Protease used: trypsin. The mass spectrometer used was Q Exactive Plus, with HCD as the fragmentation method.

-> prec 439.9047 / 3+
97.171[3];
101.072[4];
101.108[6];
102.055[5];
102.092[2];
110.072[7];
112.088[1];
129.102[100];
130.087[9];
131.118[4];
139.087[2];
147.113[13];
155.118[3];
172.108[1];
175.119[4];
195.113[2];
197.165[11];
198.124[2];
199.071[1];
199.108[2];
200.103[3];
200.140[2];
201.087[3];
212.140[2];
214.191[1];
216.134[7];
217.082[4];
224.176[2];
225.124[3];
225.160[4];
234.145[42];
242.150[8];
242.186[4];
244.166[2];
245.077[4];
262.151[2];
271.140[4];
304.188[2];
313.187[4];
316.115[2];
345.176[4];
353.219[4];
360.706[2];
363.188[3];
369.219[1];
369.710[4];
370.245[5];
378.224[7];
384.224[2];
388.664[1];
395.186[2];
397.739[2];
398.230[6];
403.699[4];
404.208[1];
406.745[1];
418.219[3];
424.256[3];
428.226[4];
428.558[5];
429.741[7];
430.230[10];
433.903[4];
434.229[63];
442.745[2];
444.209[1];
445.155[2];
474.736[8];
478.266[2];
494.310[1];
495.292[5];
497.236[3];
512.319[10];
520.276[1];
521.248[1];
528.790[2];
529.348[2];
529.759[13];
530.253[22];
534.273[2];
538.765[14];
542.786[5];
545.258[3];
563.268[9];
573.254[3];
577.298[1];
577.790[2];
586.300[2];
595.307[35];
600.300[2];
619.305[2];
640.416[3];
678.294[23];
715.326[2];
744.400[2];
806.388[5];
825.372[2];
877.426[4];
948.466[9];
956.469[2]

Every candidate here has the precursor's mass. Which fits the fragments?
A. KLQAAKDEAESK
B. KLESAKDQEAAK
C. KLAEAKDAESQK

A. In terms of matched b and y ions, the counts are 22 for A, 5 for B and 5 for C.

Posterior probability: 99%
Annotated peaks: 129.10 -> y1-18, 434.23 -> y4, 234.15 -> y2, 595.31 -> y11^2, 678.29 -> y6, 530.25 -> y10-17^2, 538.77 -> y10^2, 529.76 -> y10-18^2, 147.11 -> y1, 512.32 -> b5, 948.47 -> y9, 563.27 -> y5, 130.09 -> y1-17, 242.15 -> int LQ, 474.74 -> y9^2, 216.13 -> y2-18, 378.22 -> b7^2, 101.11 -> a1, 806.39 -> y7, 370.25 -> b3, 495.29 -> b5-17, 542.79 -> b10^2, 102.06 -> imm. E, 271.14 -> int QAA, 403.70 -> y7^2, 345.18 -> y3-18, 877.43 -> y8, 245.08 -> int DE, 433.90 -> p-18^3, 242.19 -> b2, 353.22 -> b3-17, 369.71 -> b7-17^2, 101.07 -> imm. Q, 217.08 -> int ES, 313.19 -> int LQA, 225.16 -> b2-17, 424.26 -> b4-17, 200.10 -> int QA, 545.26 -> y5-18, 201.09 -> int EA, 363.19 -> y3, 640.42 -> b6, 586.30 -> b11^2, 478.27 -> b9^2, 384.22 -> int LQAA, 445.16 -> int DEAE, 534.27 -> b10-17^2, 316.12 -> int DEA, 212.14 -> b4-18^2, 395.19 -> y7-17^2, 442.75 -> b8^2, 200.14 -> int AK, 224.18 -> b2-18, 577.79 -> b11-17^2, 444.21 -> int AKDE, 199.07 -> int ES-18, 577.30 -> b11-18^2, 494.31 -> b5-18, 172.11 -> int QA-28, 369.22 -> b7-18^2, 214.19 -> a2